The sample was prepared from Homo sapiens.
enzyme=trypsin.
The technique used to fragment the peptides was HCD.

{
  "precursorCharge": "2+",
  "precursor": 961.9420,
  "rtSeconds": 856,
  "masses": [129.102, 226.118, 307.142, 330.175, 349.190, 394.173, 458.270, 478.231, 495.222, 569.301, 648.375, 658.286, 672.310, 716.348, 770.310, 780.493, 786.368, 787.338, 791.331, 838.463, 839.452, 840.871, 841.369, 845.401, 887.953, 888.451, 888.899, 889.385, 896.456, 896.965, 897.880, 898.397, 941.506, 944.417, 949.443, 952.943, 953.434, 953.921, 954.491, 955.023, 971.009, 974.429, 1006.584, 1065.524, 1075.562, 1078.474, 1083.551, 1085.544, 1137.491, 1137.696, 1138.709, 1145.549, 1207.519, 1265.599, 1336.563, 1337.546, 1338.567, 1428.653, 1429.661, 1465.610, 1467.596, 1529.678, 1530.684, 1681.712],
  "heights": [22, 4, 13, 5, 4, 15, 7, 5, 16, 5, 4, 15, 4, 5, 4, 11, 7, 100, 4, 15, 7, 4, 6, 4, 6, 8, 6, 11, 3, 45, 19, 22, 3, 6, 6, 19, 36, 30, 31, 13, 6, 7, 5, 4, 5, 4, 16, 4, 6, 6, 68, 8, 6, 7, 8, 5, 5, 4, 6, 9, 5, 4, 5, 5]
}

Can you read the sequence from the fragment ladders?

For the precursor at m/z 961.9420 in charge state 2+, the neutral mass is 1921.869 Da.

y ladder, starting at 19.018 for water plus a proton, read from the C-terminus:
y2 307.142: +288.124 = possibly C(+57.02) + K (order not shown)
y3 394.173: +87.031 = S
y4 495.222: +101.049 = T
y5 658.286: +163.064 = Y
y6 786.368: +128.082 = K
y7 949.443: +163.075 = Y
y8 1078.474: +129.031 = E
y9 1207.519: +129.045 = E
y10 1336.563: +129.044 = E
y11 1465.610: +129.047 = E
Step from the final y ion to the whole peptide (MH+): 457.27 = an open gap

Stepping through the b ions from the N-terminus, beginning from a proton (1.007):
b 330.175: +329.168 = an open gap
b 458.270: +128.095 = K
b 716.348: +258.078 = maybe E + E
b 845.401: +129.053 = E
b 974.429: +129.028 = E
b 1137.491: +163.062 = Y
b 1265.599: +128.108 = K
b 1428.653: +163.054 = Y

Combined: {329.168}KEEEEYKYTS{288.124}. These steps give only the mass of each gap.

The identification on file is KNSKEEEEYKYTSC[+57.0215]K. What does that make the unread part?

The gap of 329.168 is KNS, calculated 329.170.
The gap of 288.124 is C[+57.0215]K, calculated 288.126.
Calculated mass 1921.873 Da; observed 1921.869 Da.

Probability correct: 99%
Fragment assignments: 129.102 y1-H2O, 226.118 b2-NH3, 307.142 y2, 330.175 b3, 394.173 y3, 458.270 b4, 495.222 y4, 569.301 b5-H2O, 658.286 y5, 716.348 b6, 786.368 y6, 840.871 y13(2+), 841.369 y13(2+) 13C, 845.401 b7, 888.899 b14(2+), 889.385 y14-NH3(2+), 897.880 y14(2+), 949.443 y7, 952.943 p-H2O(2+), 953.434 p-NH3(2+), 974.429 b8, 1078.474 y8, 1137.491 b9, 1207.519 y9, 1265.599 b10, 1336.563 y10, 1428.653 b11, 1429.661 b11 13C, 1465.610 y11, 1529.678 b12, 1530.684 b12 13C